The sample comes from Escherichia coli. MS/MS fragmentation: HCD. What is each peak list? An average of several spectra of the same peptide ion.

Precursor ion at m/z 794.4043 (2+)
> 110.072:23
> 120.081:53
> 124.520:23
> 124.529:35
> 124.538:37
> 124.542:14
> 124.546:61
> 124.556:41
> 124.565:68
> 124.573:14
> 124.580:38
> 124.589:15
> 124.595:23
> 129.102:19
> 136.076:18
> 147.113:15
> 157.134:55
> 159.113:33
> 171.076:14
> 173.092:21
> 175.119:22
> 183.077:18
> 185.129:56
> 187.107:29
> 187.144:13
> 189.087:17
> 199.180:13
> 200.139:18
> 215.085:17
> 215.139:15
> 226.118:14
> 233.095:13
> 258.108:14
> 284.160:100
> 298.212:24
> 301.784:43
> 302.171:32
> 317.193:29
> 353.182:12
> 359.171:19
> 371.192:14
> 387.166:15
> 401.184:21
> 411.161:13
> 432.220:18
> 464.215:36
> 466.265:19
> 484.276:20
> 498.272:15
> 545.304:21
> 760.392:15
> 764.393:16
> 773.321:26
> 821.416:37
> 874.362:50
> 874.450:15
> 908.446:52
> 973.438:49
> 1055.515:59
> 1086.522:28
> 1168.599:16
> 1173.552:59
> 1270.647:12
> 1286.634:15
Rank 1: STLLSLVTGDHPQGY
ID confidence: confident, 99%
Lower-ranked matches: nothing close
Modified residues: none
Chemical formula: C70H110N18O24
Calculated mass: 1586.7940 Da
Backbone bonds with an ion: 8 of 14
Taxon: Escherichia coli
Order not fixed by the main ion series: S1-T2, G9-H11, P12-Y15
Interpreted peaks:
> 110.072:23 "imm H"
> 120.081:53 "?"
> 124.520:23 "?"
> 124.529:35 "?"
> 124.538:37 "?"
> 124.542:14 "?"
> 124.546:61 "?"
> 124.556:41 "?"
> 124.565:68 "?"
> 124.573:14 "?"
> 124.580:38 "?"
> 124.589:15 "?"
> 124.595:23 "?"
> 129.102:19 "?"
> 136.076:18 "imm Y"
> 147.113:15 "?"
> 157.134:55 "?"
> 159.113:33 "?"
> 171.076:14 "b2-H2O"
> 173.092:21 "?"
> 175.119:22 "?"
> 183.077:18 "?"
> 185.129:56 "?"
> 187.107:29 "?"
> 187.144:13 "?"
> 189.087:17 "b2"
> 199.180:13 "?"
> 200.139:18 "?"
> 215.085:17 "?"
> 215.139:15 "?"
> 226.118:14 "?"
> 233.095:13 "?"
> 258.108:14 "?"
> 284.160:100 "b3-H2O"
> 298.212:24 "?"
> 301.784:43 "?"
> 302.171:32 "b3"
> 317.193:29 "?"
> 353.182:12 "?"
> 359.171:19 "?"
> 371.192:14 "?"
> 387.166:15 "y7++"
> 401.184:21 "?"
> 411.161:13 "internal TGDH"
> 432.220:18 "?"
> 464.215:36 "y4"
> 466.265:19 "?"
> 484.276:20 "b5-H2O"
> 498.272:15 "?"
> 545.304:21 "?"
> 760.392:15 "?"
> 764.393:16 "?"
> 773.321:26 "y7"
> 821.416:37 "?"
> 874.362:50 "y8"
> 874.450:15 "?"
> 908.446:52 "?"
> 973.438:49 "y9"
> 1055.515:59 "?"
> 1086.522:28 "y10"
> 1168.599:16 "?"
> 1173.552:59 "y11"
> 1270.647:12 "?"
> 1286.634:15 "y12"